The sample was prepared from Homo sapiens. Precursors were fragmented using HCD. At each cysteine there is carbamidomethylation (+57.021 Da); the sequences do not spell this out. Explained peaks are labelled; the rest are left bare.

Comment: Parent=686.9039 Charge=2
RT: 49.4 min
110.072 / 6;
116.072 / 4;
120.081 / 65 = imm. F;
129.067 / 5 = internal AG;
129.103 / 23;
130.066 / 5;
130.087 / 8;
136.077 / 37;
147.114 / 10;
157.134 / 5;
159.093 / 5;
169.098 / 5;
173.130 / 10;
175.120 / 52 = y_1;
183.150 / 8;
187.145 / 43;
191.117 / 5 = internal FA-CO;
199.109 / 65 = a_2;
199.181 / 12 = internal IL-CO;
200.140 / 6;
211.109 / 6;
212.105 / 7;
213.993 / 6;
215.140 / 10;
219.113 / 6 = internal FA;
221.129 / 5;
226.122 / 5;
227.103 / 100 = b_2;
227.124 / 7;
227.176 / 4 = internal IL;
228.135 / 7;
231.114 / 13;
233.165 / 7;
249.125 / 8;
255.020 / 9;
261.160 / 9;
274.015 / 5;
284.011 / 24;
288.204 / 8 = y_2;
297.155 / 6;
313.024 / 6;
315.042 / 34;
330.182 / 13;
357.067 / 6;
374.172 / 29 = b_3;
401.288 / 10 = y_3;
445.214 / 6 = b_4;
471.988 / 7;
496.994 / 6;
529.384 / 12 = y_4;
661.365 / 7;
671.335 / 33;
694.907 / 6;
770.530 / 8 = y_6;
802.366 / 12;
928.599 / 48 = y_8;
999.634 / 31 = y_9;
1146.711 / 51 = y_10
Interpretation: PEFAGTQLKILR, probability 99%
Calculated mass: 1371.7874 Da
Explained intensity: 54%
Bonds covered: 8 of 11
Protein match: DNA-(apurinic or apyrimidinic site) endonuclease 2 (APEX2, Q9UBZ4)
Protein's organism: Homo sapiens
Stretches of unproven order: P1-E2, G5-T6, Q7-L8